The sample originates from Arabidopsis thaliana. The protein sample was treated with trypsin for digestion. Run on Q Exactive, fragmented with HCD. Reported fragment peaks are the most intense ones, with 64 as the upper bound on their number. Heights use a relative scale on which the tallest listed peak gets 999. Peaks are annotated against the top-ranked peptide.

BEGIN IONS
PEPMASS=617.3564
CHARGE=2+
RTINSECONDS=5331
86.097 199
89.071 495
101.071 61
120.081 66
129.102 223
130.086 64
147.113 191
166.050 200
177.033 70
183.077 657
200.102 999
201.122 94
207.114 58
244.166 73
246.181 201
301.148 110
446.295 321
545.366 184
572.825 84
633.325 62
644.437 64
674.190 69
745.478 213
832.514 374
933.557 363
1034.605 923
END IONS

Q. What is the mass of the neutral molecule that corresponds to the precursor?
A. Using (m/z − 1.00728) × 2, the mass is 1232.698 Da.

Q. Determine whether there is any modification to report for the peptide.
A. None.

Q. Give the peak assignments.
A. 147.113 [y1], 246.181 [y2], 446.295 [y4], 545.366 [y5], 644.437 [y6], 745.478 [y7], 832.514 [y8], 933.557 [y9], 1034.605 [y10], 200.102 [b2], 301.148 [b3], 129.102 [y1-H2O], 130.086 [y1-NH3], 572.825 [y11-H2O^2+], 183.077 [b2-NH3], 201.122 [internal TV], 86.097 [immonium L/I], 101.071 [immonium Q]

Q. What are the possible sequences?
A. AQTTSTVVSLVK
ID confidence: almost certain

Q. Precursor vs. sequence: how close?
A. Calc. m/z 617.3561, error +0.5 ppm.